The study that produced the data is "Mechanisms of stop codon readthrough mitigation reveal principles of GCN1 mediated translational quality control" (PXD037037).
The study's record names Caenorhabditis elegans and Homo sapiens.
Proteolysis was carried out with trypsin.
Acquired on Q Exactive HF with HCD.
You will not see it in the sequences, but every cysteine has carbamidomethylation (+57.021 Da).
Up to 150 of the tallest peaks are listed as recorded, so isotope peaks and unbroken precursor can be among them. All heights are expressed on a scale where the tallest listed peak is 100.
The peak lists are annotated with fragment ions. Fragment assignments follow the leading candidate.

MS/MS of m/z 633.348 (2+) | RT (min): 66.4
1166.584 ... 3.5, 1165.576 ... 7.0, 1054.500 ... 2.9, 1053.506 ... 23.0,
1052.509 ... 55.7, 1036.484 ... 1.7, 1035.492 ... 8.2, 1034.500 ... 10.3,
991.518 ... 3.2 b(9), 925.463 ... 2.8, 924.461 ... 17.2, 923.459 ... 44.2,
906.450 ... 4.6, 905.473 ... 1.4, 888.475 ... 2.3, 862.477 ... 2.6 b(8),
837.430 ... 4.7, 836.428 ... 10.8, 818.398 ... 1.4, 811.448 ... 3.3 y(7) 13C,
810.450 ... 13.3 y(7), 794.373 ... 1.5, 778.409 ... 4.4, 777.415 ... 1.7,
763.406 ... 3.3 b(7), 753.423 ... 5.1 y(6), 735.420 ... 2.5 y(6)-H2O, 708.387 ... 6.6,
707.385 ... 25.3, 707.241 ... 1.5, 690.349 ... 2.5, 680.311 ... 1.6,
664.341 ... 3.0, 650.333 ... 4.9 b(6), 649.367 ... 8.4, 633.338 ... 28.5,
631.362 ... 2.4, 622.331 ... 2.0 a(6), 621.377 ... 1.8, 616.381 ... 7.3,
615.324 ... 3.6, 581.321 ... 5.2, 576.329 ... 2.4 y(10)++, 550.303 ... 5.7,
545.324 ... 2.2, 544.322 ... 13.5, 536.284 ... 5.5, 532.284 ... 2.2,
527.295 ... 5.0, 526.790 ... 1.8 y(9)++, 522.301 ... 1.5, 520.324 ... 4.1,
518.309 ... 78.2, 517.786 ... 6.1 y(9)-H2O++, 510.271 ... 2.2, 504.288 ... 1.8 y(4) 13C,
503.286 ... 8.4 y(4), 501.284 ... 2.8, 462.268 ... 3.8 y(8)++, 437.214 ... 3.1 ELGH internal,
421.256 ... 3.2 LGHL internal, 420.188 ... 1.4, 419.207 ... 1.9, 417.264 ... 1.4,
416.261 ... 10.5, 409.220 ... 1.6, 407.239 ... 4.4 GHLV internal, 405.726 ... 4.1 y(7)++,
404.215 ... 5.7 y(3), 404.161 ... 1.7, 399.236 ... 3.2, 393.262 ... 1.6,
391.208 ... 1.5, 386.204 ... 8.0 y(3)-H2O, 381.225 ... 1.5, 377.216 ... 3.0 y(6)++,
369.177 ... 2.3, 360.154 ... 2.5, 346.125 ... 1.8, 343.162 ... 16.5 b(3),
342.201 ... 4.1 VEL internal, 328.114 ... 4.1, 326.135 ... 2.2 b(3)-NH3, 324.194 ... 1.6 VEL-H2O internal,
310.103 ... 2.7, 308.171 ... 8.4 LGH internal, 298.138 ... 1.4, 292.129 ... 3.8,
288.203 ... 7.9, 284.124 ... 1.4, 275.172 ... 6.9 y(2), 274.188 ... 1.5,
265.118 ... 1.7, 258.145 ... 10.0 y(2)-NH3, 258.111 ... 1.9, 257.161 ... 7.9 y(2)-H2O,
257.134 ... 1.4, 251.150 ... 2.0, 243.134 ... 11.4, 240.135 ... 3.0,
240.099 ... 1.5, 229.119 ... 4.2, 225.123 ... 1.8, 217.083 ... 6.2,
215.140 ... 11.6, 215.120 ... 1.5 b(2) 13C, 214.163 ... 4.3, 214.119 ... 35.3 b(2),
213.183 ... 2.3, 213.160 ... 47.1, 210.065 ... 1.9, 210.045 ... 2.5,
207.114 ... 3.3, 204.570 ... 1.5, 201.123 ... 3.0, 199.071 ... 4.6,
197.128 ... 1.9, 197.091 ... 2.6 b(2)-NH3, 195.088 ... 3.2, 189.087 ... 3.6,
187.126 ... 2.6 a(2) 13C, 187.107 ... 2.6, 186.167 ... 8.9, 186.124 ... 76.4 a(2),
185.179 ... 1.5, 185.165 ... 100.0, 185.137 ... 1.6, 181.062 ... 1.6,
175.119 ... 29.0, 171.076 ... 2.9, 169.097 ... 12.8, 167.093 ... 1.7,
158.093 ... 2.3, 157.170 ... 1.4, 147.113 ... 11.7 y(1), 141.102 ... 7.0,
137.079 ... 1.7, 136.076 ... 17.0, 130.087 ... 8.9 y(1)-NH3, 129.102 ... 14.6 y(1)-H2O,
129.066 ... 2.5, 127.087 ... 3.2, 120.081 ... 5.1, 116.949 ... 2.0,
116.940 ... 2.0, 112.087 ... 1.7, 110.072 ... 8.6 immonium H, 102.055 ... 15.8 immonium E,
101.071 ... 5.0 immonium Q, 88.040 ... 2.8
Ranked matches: {"NVELGHLVEQK": 0.99}
Calculated monoisotopic mass: 1264.6776 Da
Share of listed intensity explained: 29%
Backbone bonds with an ion: 10 of 10
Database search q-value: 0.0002
Source protein: Acetylcholine regulator unc-18 (unc-18, P34815)
Precursor neutral mass: 1264.681 Da
Stretches of unproven order: none